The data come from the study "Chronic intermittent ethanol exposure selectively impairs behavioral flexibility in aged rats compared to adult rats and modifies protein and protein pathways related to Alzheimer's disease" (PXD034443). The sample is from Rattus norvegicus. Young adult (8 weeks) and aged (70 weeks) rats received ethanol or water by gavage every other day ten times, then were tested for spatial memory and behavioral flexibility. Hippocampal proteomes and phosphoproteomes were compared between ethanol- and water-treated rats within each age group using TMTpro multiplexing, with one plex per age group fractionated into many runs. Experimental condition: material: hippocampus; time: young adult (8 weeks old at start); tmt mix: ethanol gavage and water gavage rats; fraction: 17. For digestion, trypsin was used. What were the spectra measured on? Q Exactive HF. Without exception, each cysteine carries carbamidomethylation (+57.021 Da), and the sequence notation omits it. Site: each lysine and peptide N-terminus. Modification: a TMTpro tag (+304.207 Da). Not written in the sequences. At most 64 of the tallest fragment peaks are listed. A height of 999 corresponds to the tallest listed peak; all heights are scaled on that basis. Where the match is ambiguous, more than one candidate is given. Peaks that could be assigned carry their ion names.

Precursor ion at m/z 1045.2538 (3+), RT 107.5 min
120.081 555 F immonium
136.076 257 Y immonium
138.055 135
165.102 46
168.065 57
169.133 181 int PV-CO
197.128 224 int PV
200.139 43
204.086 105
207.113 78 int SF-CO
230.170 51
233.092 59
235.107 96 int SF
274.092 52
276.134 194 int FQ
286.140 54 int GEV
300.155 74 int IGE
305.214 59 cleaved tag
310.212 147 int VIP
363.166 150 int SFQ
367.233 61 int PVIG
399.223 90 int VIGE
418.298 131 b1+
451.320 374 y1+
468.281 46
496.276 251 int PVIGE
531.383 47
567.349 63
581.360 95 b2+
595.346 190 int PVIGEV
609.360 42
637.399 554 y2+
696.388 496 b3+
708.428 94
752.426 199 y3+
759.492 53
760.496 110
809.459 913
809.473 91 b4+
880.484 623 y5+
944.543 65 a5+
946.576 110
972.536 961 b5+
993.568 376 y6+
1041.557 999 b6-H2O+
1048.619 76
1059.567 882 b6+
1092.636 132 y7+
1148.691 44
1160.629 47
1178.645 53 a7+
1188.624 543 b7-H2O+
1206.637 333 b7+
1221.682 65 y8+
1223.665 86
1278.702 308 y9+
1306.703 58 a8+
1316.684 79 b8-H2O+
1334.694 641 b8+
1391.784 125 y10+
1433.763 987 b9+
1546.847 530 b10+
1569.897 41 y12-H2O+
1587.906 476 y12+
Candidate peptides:
- LYDLYSFQVIPVIGEVIAGDWK | almost certain
Precursor error: -0.0 ppm | Matched intensity: 85% | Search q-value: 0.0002 | Protein: 2-methoxy-6-polyprenyl-1,4-benzoquinol methylase, mitochondrial (Coq5, Q4G064) | Order taken from the database: P11-V12, A18-G19